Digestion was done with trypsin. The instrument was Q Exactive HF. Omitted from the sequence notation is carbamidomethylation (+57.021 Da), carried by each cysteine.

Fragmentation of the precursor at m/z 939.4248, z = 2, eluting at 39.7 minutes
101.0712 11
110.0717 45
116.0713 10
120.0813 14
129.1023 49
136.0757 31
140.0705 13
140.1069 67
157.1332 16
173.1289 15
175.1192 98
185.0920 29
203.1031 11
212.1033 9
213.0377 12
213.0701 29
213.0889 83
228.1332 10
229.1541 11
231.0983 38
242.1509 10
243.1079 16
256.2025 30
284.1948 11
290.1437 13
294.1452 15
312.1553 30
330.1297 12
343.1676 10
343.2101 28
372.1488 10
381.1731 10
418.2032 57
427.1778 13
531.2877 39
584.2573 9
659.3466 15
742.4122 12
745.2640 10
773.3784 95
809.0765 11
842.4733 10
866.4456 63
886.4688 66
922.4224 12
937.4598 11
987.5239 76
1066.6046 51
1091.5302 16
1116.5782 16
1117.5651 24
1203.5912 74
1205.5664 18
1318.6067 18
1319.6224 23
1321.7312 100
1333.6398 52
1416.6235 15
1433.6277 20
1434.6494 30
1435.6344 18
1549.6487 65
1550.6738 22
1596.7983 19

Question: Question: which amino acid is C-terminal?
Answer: That is arginine (R).

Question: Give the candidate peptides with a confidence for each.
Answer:
1. ETVDDDSETLNQLQDR (prob. 0.99)

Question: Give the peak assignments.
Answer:
mz,ion
175.1192,y1
773.3784,y6
213.0889,b2-H2O
987.5239,y8
1203.5912,y10
886.4688,y7
418.2032,y3
531.2877,y4
231.0983,b2
312.1553,b3-H2O
1433.6277,y12
1318.6067,y11
243.1079,int NQ
1116.5782,y9
1416.6235,y12-NH3
659.3466,y5
290.1437,y2
427.1778,b4-H2O
330.1297,int VDD
101.0712,immonium Q
203.1031,a2
242.1509,int QL
228.1332,int LN

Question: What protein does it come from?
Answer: Uncharacterized protein YHR097C (YHR097C, P38809), residues 197 to 212.

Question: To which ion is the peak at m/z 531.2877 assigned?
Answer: At m/z 531.2877: y4, corresponding to the last 4 residues (LQDR), charge 1+.

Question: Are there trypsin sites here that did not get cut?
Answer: Count: 0.

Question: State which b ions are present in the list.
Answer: b2.